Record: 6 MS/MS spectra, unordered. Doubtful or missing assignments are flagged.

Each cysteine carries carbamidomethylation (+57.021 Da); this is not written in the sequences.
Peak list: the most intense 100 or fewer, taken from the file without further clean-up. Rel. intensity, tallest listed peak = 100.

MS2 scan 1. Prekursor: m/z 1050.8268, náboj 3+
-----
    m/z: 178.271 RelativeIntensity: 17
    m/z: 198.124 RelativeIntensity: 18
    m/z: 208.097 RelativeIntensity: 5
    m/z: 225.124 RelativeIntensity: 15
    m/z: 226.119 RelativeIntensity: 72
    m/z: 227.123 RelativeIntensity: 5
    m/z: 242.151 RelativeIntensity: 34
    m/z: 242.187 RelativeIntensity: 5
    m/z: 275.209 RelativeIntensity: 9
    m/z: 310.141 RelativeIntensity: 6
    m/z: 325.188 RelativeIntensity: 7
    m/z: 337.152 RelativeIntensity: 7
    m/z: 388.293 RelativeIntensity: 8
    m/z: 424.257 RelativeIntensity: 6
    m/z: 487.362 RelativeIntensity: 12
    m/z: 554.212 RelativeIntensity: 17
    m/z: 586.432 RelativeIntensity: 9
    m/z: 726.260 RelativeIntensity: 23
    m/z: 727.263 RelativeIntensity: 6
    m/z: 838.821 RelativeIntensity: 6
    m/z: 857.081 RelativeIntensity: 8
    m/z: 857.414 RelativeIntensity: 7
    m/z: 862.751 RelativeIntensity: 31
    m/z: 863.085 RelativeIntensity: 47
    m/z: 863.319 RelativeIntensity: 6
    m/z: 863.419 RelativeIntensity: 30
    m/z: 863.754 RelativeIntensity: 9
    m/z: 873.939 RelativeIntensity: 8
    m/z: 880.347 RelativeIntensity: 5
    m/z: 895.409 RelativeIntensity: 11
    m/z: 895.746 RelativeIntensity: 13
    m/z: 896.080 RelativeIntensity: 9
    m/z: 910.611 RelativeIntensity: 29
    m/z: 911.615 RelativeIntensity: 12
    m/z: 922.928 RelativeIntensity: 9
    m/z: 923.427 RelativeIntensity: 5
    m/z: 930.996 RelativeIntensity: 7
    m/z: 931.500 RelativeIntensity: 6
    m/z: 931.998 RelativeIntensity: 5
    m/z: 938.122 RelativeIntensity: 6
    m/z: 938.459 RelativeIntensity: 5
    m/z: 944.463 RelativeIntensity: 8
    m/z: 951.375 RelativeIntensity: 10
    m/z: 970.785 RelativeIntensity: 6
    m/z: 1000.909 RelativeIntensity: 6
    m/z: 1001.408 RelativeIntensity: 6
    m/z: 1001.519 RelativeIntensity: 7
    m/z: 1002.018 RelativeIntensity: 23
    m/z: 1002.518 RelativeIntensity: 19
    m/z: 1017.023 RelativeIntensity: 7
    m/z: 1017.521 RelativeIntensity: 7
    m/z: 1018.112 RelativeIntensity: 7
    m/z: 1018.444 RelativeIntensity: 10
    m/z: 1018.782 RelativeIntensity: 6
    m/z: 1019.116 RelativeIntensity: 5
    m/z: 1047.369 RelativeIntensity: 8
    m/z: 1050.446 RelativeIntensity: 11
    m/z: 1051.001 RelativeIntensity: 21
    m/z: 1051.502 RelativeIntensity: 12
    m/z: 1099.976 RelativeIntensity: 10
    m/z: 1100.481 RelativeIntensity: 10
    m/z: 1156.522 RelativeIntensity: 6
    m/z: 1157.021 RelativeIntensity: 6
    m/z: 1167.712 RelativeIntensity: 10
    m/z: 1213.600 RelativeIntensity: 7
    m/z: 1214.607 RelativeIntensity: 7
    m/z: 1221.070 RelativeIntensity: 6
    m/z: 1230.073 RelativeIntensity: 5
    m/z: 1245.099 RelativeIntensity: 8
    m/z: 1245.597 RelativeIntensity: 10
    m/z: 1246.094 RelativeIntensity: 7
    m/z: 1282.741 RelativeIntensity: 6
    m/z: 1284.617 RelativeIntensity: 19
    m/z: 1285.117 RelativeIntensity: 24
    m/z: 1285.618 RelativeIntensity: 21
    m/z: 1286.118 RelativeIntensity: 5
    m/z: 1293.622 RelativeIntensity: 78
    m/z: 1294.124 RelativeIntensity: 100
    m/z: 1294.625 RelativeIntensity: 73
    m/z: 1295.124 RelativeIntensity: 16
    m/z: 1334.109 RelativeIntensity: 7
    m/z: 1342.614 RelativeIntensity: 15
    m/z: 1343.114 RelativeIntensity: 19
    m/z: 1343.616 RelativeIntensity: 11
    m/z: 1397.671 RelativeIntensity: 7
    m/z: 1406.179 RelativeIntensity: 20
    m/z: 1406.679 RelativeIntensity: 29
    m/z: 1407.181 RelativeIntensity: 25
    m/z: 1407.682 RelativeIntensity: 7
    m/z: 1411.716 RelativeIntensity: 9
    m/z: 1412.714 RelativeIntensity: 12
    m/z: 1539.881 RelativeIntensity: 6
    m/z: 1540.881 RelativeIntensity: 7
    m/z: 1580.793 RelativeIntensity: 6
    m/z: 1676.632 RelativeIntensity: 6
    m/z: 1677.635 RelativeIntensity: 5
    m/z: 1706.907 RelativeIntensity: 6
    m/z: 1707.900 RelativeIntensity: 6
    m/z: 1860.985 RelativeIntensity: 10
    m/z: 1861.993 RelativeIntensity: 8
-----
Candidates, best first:
- IQPQPPDEDGDHS[Phospho]DKEDEQPQVVVLKK | near certain
Fragment matches: b2-NH3 225.124, b2 242.151, y2 275.209, internal-PPD 310.141, internal-PQV 325.188, y3 388.293, internal-PQVV 424.257, y4 487.362, internal-PPDED 554.212, y5 586.432, y8 910.611, y8 isotope 911.615, y16-H3PO4²⁺ 930.996, y16-H3PO4²⁺ isotope 931.500, y16-H3PO4²⁺ 2nd isotope 931.998, y18-H3PO4²⁺ 1017.023, y18-H3PO4²⁺ isotope 1017.521, y10 1167.712, y22-H3PO4²⁺ 1245.099, y22-H3PO4²⁺ isotope 1245.597, y22-H3PO4²⁺ 2nd isotope 1246.094, y11 1282.741, y23-H3PO4²⁺ 1293.622, y23-H3PO4²⁺ isotope 1294.124, y23-H3PO4²⁺ 2nd isotope 1294.625, y23-H3PO4²⁺ 3rd isotope 1295.124, y23-NH3²⁺ 1334.109, y23²⁺ 1342.614, y23²⁺ isotope 1343.114, y23²⁺ 2nd isotope 1343.616, y25-H3PO4²⁺ 1406.179, y25-H3PO4²⁺ isotope 1406.679, y25-H3PO4²⁺ 2nd isotope 1407.181, y25-H3PO4²⁺ 3rd isotope 1407.682, y13 1539.881, y13 isotope 1540.881, y16-H3PO4 1860.985, y16-H3PO4 isotope 1861.993

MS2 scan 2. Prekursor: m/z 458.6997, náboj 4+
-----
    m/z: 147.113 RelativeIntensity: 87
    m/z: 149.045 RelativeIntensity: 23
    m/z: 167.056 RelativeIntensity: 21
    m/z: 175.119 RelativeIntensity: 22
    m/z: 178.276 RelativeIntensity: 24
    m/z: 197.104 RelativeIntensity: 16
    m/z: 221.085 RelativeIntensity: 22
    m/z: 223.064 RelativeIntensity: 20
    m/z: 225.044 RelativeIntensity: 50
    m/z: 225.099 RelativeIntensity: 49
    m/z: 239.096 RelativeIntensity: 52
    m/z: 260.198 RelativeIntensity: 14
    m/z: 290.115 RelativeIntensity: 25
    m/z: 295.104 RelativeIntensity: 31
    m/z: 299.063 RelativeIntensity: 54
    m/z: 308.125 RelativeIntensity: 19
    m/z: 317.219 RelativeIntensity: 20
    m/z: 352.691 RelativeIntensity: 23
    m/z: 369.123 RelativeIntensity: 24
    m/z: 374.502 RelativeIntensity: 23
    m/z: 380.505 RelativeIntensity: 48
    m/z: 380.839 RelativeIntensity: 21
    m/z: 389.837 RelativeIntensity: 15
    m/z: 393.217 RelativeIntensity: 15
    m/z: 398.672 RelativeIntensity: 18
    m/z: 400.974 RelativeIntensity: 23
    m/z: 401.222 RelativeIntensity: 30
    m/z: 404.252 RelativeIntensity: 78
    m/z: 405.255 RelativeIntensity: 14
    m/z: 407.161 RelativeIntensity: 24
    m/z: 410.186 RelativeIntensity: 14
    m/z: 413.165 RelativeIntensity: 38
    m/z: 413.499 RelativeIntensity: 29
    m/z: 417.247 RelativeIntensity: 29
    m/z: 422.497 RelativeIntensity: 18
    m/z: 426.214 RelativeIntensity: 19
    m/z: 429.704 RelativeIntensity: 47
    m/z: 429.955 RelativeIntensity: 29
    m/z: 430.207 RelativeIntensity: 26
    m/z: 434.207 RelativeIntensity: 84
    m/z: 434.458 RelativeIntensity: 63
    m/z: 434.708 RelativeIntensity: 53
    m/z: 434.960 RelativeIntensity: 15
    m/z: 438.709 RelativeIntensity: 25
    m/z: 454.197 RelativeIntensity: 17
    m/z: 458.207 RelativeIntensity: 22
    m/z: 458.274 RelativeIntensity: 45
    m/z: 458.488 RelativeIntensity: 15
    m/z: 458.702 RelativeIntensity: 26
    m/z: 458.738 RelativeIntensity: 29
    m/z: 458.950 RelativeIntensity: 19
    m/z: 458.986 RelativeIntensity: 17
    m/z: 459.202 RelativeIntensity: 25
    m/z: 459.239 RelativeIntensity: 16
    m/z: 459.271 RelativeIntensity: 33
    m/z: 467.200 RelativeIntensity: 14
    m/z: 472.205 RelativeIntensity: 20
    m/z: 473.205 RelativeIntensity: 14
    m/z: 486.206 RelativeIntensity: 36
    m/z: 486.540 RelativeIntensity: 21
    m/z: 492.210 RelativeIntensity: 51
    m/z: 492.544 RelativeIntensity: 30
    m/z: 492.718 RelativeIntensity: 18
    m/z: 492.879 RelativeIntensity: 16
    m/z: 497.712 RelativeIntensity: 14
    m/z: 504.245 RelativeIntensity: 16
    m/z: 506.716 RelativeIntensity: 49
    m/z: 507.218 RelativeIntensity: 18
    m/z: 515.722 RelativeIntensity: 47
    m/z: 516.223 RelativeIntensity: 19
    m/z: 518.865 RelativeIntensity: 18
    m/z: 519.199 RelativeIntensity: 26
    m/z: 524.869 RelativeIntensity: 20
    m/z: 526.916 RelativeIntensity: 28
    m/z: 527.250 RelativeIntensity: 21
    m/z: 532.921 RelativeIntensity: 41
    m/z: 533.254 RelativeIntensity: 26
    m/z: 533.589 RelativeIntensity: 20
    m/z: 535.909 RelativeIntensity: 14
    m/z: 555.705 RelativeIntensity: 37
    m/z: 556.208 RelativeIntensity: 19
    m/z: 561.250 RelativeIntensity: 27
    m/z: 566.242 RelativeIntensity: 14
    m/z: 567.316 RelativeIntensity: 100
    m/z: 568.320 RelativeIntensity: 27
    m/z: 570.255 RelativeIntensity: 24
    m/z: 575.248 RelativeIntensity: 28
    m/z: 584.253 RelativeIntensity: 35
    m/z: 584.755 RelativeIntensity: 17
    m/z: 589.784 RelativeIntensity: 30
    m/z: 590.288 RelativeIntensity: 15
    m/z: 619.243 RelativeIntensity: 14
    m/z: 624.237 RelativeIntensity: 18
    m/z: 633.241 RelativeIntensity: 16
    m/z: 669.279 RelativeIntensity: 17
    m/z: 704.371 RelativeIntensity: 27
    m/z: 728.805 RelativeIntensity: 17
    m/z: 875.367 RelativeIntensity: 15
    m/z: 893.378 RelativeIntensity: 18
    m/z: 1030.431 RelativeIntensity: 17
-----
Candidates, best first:
- HSGSDRSS[Phospho]FSHYSGLK | toss-up
- HSGSDRS[Phospho]SFSHYSGLK | long shot
Fragment matches, taking the likeliest candidate: y1 147.113, a2 197.104, b2 225.099, y2 260.198, internal-YSG-H2O 290.115, internal-YSG 308.125, y3 317.219, y6²⁺ 352.691, b8-H3PO4²⁺ 398.672, y4 404.252, y4 isotope 405.255, b11³⁺ 422.497, parent-H3PO4⁴⁺ 434.207, parent-H3PO4⁴⁺ isotope 434.458, parent-H3PO4⁴⁺ 2nd isotope 434.708, parent-H3PO4⁴⁺ 3rd isotope 434.960, parent-H2O⁴⁺ 454.197, parent⁴⁺ 458.702, parent⁴⁺ isotope 458.950, parent⁴⁺ 2nd isotope 459.202, b9-H3PO4²⁺ 472.205, b10-H3PO4²⁺ 515.722, b10-H3PO4²⁺ isotope 516.223, b14³⁺ 524.869, b10-H2O²⁺ 555.705, b10-H2O²⁺ isotope 556.208, y5 567.316, y5 isotope 568.320, b11-H3PO4²⁺ 584.253, b11-H3PO4²⁺ isotope 584.755, b11-H2O²⁺ 624.237, b11²⁺ 633.241, y6 704.371, b10-H3PO4 1030.431

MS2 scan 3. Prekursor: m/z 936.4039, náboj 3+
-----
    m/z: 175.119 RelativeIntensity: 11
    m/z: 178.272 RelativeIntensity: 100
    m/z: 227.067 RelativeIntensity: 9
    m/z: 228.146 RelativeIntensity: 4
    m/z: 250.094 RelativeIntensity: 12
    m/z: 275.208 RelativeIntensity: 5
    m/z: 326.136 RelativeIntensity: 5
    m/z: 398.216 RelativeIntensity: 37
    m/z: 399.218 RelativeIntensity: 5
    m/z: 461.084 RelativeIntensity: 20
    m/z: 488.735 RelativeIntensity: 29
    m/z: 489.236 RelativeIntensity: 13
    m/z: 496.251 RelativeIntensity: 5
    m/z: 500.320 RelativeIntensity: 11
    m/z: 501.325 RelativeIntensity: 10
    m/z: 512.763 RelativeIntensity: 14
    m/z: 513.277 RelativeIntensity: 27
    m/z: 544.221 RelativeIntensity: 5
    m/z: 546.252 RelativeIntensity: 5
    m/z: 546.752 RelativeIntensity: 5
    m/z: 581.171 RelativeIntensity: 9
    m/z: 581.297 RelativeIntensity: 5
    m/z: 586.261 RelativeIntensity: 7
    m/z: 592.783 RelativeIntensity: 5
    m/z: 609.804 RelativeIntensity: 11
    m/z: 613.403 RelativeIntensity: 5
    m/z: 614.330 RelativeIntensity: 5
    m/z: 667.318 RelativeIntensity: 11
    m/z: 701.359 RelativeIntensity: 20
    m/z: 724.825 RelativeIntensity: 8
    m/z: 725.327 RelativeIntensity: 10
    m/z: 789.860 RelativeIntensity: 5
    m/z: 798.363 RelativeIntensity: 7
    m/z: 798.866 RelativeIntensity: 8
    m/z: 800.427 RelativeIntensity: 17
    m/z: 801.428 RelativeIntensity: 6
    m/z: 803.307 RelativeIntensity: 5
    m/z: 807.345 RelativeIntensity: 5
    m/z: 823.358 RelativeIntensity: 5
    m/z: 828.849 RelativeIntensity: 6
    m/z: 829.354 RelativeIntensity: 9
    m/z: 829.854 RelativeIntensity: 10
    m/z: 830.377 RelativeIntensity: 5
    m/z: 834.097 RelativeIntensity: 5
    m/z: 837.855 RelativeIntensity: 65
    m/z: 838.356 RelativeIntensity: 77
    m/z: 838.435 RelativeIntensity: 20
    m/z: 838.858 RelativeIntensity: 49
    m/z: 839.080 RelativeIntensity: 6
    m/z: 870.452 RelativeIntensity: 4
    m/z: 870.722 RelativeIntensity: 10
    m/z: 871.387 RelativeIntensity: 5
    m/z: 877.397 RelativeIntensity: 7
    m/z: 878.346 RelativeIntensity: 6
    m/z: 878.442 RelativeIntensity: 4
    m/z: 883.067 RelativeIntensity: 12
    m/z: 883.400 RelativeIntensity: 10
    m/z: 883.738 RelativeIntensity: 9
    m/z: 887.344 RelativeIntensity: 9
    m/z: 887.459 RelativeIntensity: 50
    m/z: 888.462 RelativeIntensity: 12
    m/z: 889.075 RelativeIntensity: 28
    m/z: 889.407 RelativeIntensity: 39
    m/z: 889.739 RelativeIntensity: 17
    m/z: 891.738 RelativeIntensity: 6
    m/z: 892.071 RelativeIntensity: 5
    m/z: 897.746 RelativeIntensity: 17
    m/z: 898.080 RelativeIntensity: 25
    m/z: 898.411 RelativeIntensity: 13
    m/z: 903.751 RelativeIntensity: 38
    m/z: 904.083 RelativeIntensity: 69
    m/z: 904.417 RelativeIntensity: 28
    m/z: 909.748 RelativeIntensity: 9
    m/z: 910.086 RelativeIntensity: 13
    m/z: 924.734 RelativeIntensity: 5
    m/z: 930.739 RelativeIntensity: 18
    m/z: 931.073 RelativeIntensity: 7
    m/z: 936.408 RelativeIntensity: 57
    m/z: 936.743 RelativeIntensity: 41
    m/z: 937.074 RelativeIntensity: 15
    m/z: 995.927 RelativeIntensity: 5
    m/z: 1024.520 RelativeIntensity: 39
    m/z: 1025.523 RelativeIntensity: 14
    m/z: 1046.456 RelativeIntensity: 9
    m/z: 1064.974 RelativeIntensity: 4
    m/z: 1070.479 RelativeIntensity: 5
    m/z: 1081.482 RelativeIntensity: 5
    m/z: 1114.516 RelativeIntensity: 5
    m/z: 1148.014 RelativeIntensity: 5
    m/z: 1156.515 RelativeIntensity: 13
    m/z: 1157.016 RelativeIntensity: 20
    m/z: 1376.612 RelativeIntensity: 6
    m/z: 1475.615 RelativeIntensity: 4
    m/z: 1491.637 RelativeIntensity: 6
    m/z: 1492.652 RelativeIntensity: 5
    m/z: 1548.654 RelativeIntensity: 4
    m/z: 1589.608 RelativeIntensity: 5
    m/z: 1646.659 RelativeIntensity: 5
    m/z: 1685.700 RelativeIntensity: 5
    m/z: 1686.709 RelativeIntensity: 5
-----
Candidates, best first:
- RATS[Phospho]PSSSVSGDFDDGHHSVSTPGPSR | very likely
- RAT[Phospho]SPSSSVSGDFDDGHHSVSTPGPSR | long shot
Fragment matches, taking the likeliest candidate: y1 175.119, b2 228.146, b4-H3PO4 398.216, b4-H3PO4 isotope 399.218, y5-NH3 496.251, y10²⁺ 512.763, y5 513.277, y11²⁺ 581.297, y12²⁺ 609.804, y6 614.330, y13²⁺ 667.318, y7 701.359, y14²⁺ 724.825, y14²⁺ isotope 725.327, y15-NH3²⁺ 789.860, y15²⁺ 798.363, y15²⁺ isotope 798.866, y8 800.427, y8 isotope 801.428, y9 887.459, y9 isotope 888.462, parent-H3PO4³⁺ 903.751, parent-H3PO4³⁺ isotope 904.083, parent-H3PO4³⁺ 2nd isotope 904.417, parent-NH3³⁺ 930.739, parent-NH3³⁺ isotope 931.073, parent³⁺ 936.408, parent³⁺ isotope 936.743, parent³⁺ 2nd isotope 937.074, y10 1024.520, y10 isotope 1025.523, b12-H3PO4 1114.516, y23²⁺ 1156.515, y23²⁺ isotope 1157.016, b14-H3PO4 1376.612, b15-H3PO4 1491.637, b15-H3PO4 isotope 1492.652, b16-H3PO4 1548.654, b15 1589.608, b16 1646.659, b17-H3PO4 1685.700, b17-H3PO4 isotope 1686.709

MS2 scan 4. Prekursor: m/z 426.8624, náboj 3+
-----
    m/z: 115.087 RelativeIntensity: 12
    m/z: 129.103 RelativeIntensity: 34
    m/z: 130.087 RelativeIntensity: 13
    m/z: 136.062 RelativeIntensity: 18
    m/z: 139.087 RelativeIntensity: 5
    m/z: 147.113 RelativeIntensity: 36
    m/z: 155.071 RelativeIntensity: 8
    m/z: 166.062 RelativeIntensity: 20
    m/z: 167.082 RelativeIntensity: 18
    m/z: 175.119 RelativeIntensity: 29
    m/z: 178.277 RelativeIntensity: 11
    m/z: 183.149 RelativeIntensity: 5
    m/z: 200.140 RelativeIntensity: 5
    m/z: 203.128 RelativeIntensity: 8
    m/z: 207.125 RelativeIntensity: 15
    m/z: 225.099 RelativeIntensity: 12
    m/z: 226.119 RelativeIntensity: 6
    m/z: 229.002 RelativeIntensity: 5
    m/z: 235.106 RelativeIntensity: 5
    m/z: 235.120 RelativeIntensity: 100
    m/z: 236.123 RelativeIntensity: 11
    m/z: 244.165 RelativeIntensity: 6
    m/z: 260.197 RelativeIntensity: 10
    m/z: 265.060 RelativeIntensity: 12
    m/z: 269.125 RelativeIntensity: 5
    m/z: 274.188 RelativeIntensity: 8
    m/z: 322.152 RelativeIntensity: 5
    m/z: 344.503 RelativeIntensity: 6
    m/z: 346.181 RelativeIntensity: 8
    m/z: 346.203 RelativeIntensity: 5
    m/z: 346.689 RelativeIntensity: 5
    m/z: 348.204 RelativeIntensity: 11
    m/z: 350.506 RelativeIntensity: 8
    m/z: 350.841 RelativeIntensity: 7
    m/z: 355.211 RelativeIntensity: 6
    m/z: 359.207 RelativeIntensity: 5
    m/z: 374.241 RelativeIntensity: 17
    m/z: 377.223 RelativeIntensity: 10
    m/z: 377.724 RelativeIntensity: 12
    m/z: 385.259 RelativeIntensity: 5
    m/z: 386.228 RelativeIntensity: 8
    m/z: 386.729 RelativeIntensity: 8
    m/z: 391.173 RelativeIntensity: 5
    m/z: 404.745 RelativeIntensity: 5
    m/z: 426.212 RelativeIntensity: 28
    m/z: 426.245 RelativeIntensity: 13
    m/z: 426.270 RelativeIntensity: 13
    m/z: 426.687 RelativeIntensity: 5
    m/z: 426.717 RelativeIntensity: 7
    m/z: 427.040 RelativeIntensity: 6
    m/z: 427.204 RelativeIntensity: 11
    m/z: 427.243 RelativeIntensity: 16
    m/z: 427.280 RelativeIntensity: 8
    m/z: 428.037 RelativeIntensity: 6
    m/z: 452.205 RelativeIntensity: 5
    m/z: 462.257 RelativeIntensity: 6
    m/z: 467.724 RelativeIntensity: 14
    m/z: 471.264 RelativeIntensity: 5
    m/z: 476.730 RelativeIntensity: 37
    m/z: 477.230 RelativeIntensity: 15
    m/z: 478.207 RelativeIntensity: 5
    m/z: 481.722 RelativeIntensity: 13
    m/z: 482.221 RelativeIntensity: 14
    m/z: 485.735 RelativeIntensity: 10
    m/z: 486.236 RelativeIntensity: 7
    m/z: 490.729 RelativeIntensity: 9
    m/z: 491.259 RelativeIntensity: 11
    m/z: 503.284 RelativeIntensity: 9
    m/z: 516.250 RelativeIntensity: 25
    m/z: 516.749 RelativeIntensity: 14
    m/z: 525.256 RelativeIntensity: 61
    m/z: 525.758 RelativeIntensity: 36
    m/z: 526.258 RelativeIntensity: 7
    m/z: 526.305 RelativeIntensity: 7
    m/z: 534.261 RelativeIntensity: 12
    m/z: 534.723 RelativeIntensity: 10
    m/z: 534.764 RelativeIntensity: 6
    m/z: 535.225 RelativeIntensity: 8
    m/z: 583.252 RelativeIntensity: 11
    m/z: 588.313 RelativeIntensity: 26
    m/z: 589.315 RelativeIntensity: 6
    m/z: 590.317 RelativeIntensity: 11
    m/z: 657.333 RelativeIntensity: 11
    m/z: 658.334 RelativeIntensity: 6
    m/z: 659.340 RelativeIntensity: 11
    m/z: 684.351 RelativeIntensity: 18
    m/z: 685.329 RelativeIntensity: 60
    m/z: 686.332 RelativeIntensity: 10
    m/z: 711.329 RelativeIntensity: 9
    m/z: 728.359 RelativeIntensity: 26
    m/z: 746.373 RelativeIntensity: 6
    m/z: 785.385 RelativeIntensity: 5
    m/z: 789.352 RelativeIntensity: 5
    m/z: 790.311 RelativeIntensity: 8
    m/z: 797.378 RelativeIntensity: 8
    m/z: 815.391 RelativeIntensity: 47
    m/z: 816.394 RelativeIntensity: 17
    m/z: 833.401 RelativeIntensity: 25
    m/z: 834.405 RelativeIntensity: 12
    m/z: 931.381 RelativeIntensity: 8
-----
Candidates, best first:
- LPHSSS[Phospho]SENIK | likely
- LPHSS[Phospho]SSENIK | long shot
- LPHS[Phospho]SSSENIK | long shot
Fragment matches, taking the likeliest candidate: y1-H2O 129.103, y1-NH3 130.087, y1 147.113, a2 183.149, y2 260.197, b3 348.204, y3 374.241, y9-H3PO4²⁺ 485.735, y9-H3PO4²⁺ isotope 486.236, y4 503.284, y10-H3PO4²⁺ 534.261, y9²⁺ 534.723, y10-H3PO4²⁺ isotope 534.764, y9²⁺ isotope 535.225, y10²⁺ 583.252, y5 590.317, y6-H3PO4 659.340, y7-H3PO4 746.373, y8-H3PO4 833.401, y8-H3PO4 isotope 834.405, y8 931.381

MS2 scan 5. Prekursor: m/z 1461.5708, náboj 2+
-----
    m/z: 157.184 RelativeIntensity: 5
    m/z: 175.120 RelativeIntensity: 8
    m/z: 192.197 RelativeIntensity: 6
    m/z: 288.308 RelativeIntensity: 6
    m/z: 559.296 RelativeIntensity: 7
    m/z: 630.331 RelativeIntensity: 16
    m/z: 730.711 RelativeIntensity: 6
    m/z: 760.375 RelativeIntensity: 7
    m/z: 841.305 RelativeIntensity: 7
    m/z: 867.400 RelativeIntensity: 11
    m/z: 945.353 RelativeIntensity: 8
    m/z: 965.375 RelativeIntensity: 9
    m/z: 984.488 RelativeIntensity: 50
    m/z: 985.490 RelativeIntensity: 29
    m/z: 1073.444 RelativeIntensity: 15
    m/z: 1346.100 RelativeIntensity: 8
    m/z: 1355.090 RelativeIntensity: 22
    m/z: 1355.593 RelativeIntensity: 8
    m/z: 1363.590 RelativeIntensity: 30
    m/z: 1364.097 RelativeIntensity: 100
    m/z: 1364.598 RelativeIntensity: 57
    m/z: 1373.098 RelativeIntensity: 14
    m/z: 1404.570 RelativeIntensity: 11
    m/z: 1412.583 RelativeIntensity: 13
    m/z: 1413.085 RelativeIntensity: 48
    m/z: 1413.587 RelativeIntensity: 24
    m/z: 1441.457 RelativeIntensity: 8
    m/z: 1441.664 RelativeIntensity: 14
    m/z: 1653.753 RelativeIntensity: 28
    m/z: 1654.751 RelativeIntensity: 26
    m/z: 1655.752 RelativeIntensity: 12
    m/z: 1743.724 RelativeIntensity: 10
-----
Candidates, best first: unknown

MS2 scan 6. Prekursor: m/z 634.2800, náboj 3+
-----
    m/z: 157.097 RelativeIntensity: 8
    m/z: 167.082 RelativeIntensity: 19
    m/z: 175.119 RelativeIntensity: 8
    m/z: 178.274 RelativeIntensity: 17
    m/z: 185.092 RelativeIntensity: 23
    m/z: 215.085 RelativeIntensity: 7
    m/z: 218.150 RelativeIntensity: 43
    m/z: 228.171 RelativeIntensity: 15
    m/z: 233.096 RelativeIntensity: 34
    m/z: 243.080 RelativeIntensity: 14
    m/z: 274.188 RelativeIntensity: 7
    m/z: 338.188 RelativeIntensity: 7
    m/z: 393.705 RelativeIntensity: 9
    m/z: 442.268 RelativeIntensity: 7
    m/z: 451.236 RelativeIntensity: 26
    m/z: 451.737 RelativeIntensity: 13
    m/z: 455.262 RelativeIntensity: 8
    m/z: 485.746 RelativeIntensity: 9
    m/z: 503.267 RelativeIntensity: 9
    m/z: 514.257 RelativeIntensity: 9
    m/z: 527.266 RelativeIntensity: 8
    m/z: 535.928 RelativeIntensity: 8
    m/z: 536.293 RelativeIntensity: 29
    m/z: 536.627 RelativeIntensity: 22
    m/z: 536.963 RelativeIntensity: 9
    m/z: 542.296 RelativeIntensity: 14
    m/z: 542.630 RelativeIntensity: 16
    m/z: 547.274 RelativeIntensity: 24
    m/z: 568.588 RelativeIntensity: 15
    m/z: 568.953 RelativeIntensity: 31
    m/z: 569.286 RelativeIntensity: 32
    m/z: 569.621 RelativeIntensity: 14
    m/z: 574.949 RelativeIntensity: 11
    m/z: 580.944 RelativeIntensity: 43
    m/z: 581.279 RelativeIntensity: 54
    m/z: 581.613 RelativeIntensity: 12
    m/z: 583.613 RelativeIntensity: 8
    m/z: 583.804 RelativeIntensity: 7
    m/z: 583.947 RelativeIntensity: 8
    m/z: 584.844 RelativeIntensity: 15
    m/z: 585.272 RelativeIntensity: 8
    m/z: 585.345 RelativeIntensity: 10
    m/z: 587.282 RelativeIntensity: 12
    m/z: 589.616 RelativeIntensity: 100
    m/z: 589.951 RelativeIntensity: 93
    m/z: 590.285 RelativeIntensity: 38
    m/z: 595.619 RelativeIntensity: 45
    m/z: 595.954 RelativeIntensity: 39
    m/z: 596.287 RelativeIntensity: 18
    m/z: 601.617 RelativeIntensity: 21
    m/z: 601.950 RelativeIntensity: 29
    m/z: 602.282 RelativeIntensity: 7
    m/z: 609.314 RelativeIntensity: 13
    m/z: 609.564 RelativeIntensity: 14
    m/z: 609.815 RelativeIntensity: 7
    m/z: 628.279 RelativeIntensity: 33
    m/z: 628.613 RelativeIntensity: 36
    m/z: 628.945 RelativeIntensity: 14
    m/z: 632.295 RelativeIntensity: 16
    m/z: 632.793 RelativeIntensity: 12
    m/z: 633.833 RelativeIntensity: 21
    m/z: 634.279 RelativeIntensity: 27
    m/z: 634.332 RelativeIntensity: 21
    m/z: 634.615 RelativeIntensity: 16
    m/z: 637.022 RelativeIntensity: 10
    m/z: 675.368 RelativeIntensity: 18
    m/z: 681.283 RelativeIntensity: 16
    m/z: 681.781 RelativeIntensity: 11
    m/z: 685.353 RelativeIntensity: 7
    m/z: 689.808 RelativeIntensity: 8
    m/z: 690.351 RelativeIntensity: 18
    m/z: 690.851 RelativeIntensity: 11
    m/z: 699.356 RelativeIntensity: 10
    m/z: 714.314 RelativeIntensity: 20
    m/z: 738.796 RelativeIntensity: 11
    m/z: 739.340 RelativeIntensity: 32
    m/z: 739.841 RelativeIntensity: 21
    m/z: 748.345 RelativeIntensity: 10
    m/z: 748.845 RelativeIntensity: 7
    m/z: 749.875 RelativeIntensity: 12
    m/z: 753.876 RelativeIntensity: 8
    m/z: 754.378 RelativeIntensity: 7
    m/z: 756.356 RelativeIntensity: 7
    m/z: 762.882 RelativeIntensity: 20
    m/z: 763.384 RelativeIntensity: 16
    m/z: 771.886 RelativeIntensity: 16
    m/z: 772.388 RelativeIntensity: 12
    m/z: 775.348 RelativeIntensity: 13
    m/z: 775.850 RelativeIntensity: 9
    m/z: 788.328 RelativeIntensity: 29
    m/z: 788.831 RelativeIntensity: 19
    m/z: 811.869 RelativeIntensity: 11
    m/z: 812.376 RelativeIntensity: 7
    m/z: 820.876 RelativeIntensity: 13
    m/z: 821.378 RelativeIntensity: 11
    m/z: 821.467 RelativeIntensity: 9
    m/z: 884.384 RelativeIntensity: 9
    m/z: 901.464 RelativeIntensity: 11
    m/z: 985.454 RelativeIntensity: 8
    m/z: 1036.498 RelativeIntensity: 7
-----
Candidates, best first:
- EMEDKVTS[Phospho]PEKAEEAK | very likely
Fragment matches: y2 218.150, a2 233.096, b2-H2O 243.080, y6²⁺ 338.188, y7-H2O²⁺ 393.705, y8²⁺ 451.236, y8²⁺ isotope 451.737, y9-H3PO4²⁺ 485.746, y5 547.274, parent-H3PO4³⁺ 601.617, parent-H3PO4³⁺ isotope 601.950, parent-H3PO4³⁺ 2nd isotope 602.282, parent-H2O³⁺ 628.279, parent-H2O³⁺ isotope 628.613, parent-H2O³⁺ 2nd isotope 628.945, parent³⁺ 634.279, parent³⁺ isotope 634.615, y6 675.368, b6-H2O 714.314, y13²⁺ 756.356, y14-H3PO4²⁺ 771.886, y14-H3PO4²⁺ isotope 772.388, y14-H2O²⁺ 811.869, y14-H2O²⁺ isotope 812.376, y14²⁺ 820.876, y14²⁺ isotope 821.378, y8 901.464

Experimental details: The study's record names Saccharomyces cerevisiae and Homo sapiens. MS/MS acquired on Orbitrap Fusion Lumos.